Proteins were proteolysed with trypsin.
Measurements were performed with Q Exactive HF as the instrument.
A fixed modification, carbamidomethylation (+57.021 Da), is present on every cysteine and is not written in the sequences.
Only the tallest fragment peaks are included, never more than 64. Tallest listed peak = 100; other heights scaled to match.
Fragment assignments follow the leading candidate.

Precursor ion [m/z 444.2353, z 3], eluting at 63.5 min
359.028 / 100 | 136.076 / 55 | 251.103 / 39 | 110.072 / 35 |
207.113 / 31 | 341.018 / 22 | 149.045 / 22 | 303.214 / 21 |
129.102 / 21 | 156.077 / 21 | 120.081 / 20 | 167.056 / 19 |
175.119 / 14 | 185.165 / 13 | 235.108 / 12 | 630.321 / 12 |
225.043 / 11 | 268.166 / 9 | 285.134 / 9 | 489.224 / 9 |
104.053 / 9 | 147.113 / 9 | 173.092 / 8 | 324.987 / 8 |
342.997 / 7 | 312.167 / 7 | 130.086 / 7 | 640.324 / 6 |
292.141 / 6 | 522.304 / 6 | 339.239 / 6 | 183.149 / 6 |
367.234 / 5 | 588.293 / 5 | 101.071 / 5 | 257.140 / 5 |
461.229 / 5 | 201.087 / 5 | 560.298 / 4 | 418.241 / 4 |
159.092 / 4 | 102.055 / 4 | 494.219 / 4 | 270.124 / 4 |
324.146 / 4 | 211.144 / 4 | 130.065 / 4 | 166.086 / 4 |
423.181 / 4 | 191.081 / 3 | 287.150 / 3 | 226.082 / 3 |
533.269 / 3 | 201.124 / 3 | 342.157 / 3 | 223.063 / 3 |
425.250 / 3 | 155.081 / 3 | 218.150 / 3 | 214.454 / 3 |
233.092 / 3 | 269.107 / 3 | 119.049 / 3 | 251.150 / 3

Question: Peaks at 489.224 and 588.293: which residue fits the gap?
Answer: Peak-to-peak difference 99.069; matches valine (V), residue mass 99.068.

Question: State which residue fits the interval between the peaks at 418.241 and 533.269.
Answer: The spacing of 115.028 matches aspartate (D), whose residue mass is 115.027.

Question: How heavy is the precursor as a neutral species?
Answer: First m/z − 1.00728, then × 3: 1329.684 Da.

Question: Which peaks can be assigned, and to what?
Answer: y1 (175.119) | y2 (303.214) | y3 (418.241) | y4 (533.269) | y5 (630.321) | b2 (285.134) | b3 (342.157) | b4 (489.224) | b5 (588.293) | b3-H2O (324.146) | a2 (257.140) | a4 (461.229) | a5 (560.298) | imm. H (110.072) | imm. F (120.081)

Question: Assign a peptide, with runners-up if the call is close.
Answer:
#1 HFGFVIPDDKR (99%)

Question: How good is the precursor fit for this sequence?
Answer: The expected m/z is 444.2349, making the error +0.8 ppm.

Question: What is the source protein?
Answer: Ribonuclease R (rnr, A0A8G2HZV1), residues 152 to 162 (shared; other genes: 2).

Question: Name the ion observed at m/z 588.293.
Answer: m/z 588.293 represents b5, namely the first 5 residues (HFGFV), charge 1+.

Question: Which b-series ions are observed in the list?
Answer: b2, b3, b4 and b5.